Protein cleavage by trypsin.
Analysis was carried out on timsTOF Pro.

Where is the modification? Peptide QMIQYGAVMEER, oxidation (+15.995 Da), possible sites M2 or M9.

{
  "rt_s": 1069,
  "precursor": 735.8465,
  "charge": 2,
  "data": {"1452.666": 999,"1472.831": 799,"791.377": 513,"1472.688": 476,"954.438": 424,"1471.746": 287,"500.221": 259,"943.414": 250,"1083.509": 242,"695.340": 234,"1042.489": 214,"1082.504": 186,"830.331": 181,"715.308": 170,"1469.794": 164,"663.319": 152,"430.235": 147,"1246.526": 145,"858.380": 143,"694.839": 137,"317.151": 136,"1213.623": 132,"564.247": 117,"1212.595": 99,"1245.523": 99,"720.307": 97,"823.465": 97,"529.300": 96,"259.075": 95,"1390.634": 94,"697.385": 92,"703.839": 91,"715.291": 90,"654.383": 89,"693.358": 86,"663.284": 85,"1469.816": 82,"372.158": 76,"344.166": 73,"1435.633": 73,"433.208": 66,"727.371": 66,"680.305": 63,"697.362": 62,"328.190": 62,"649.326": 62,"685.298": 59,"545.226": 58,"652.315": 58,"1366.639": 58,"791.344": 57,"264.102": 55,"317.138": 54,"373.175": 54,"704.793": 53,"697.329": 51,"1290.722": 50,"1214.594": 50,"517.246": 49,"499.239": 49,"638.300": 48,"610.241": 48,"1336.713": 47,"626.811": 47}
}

Assigned site M2: QM[Oxidation]IQYGAVMEER. Ion(s) y7 at 791.377, y8 at 954.438 and y9 at 1082.504: match for M2, no match for M9.

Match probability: 99%
Assignments: b2-NH3 at 259.075, b3-NH3 at 372.158, y3 at 433.208, b4-H2O at 499.239, b4-NH3 at 500.221, b4 at 517.246, y4 at 564.247, a5 at 652.315, b5-NH3 at 663.284, y5 at 663.319, b5 at 680.305, precursor-CH4SO²⁺ at 703.839, b6-NH3 at 720.307, b7-NH3 at 791.344, y7 at 791.377, y8 at 954.438, y9 at 1082.504, y9+i at 1083.509